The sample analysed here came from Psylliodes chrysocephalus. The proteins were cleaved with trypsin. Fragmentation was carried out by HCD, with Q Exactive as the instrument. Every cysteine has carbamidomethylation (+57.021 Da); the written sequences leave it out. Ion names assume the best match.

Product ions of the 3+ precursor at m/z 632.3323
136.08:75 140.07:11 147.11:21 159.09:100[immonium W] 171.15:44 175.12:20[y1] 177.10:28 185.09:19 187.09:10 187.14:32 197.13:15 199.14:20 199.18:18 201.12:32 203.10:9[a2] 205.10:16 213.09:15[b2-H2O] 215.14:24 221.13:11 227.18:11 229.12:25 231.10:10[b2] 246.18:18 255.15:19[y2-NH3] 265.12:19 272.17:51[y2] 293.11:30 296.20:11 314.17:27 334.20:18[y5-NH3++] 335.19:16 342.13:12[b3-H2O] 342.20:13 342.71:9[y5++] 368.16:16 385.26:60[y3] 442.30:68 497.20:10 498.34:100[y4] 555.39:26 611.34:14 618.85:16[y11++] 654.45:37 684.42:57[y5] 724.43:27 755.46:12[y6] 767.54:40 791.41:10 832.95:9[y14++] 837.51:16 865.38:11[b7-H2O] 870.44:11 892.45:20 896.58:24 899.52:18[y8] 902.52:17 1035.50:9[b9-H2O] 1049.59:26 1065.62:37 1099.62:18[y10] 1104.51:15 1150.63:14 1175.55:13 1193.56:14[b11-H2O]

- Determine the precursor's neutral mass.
  The calculation (m/z − 1.00728) × 3 returns 1893.975 Da.

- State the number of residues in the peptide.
  16 residues long.

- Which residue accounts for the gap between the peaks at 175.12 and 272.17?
  They sit 97.05 apart, and that matches proline (P) (residue mass 97.05).

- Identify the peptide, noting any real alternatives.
  - ETELWHSLGSAWLIPR, secure
Probable second peptide in the scan: GFYELVIPVVK/2 at m/z 632.37, with 147.11 is y1, 205.10 is b2, 246.18 is y2, 368.16 is b3, 442.30 is y4, 497.20 is b4, 555.39 is y5, 654.45 is y6, 767.54 is y7, 896.58 is y8